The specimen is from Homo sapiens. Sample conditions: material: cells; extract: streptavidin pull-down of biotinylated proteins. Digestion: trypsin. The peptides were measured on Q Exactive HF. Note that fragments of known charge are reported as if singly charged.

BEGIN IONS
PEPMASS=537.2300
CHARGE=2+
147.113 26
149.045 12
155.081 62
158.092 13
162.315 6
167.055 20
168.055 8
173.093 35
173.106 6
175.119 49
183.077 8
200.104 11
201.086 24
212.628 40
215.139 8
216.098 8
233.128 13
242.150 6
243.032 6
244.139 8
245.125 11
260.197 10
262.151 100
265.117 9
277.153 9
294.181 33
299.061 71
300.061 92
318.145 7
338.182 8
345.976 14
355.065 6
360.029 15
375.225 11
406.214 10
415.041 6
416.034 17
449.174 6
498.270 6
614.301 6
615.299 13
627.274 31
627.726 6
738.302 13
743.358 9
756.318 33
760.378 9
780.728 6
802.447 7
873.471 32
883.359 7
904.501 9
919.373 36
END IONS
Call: GPYESYDSR
How sure: very high, 99%
Molecular formula: C46H64N12O18; Calculated mass: 1072.4462 Da; Precursor error: -0.7 ppm; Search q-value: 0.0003; Source protein: DBIRD complex subunit ZNF326 (ZNF326, Q5BKZ1); Residues: 72-80; Observed mass: 1072.445 Da; Residues whose order the peaks leave open: G1-P2, S5-D7
Ion assignments:
155.081 → b2
158.092 → y1-NH3
175.119 → y1
244.139 → y2-H2O
245.125 → y2-NH3
262.151 → y2
318.145 → b3
627.274 → y5
738.302 → y6-H2O
756.318 → y6
919.373 → y7